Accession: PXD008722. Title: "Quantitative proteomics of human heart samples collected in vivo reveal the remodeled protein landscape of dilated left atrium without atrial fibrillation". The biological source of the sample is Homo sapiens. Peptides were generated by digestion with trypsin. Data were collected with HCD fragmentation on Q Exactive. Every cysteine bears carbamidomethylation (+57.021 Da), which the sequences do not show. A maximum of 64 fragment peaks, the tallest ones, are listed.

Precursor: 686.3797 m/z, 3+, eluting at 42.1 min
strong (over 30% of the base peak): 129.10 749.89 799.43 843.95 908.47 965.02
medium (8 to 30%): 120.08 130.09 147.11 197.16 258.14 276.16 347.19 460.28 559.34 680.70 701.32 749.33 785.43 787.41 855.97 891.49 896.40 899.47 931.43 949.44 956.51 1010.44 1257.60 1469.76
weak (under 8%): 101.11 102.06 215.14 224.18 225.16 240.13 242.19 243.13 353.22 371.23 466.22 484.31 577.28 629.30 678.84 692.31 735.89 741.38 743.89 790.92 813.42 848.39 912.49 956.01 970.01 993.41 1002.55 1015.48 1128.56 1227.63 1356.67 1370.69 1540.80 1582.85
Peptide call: KLELSDNRVSGGLEVLAEK
Assignment confidence: very strong, 99%
Could also be: none close
Chemical formula: C88H153N25O31
Matched intensity: 74%
Backbone bonds with an ion: 12 of 18
Source protein: Acidic leucine-rich nuclear phosphoprotein 32 family member A (ANP32A, P39687)
Location: 68-86
Protein's organism: Homo sapiens
Neutral mass: 2056.117 Da
Residues whose order the peaks leave open: D6-R8, S10-E14
Peak identities:
129.10,y1-H2O
908.47,y17 2+
965.02,y18 2+
749.89,b14 2+
799.43,b15 2+
843.95,y16 2+
787.41,y15 2+
347.19,y3
147.11,y1
276.16,y2
258.14,y2-H2O
680.70,parent-NH3 3+
899.47,y17-H2O 2+
460.28,y4
855.97,b16 2+
130.09,y1-NH3
891.49,b17 2+
1469.76,y14-NH3
559.34,y5
956.51,b8
242.19,b2
371.23,b3
1002.55,y10
101.11,a1
224.18,b2-H2O
956.01,b18 2+
741.38,b14-NH3 2+
353.22,b3-H2O
243.13,int. LE
225.16,b2-NH3
790.92,b15-NH3 2+
484.31,b4
215.14,int. LE-CO
102.06,immonium E
743.89,y14 2+
Likely interfering peptide: LYHSEAFTVNFGDTEEAK [z=3] - y5 577.28, y6 692.31, b6 701.32, y7 749.33, b7 848.39, y8 896.40, b8 949.44, y9 1010.44